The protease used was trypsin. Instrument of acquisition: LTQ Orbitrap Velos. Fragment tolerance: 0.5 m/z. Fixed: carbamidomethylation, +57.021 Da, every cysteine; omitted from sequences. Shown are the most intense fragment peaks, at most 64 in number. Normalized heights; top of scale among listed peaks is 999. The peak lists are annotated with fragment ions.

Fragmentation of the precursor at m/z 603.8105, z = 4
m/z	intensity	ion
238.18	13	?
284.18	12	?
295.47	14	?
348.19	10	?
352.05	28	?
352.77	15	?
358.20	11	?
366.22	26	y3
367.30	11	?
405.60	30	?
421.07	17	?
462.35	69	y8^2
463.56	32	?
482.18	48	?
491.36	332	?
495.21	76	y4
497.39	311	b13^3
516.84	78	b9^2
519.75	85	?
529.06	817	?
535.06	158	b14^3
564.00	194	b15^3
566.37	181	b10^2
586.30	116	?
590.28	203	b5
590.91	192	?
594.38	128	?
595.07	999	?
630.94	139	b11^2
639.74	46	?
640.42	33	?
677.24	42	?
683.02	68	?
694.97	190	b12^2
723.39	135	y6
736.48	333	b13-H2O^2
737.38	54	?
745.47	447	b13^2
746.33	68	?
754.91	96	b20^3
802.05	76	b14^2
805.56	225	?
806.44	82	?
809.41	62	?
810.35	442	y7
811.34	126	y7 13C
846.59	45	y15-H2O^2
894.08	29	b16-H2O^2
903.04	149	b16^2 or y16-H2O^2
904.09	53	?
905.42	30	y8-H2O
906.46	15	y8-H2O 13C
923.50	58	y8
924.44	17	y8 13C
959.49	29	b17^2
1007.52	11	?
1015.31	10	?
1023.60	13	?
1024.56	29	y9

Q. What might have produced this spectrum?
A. HLSDHLSELVEQTLSDLEQSK[+4.0251]
Confidence: very strong

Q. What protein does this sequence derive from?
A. U5 small nuclear ribonucleoprotein 200 kDa helicase (SNRNP200, O75643), residues 1780 to 1800.

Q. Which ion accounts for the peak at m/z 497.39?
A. Assignment for m/z 497.39: b13^3, i.e. the first 13 residues (HLSDHLSELVEQT), charge 3+.

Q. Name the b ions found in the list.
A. b5, b9, b10, b11, b12, b13, b14, b15, b17 and b20.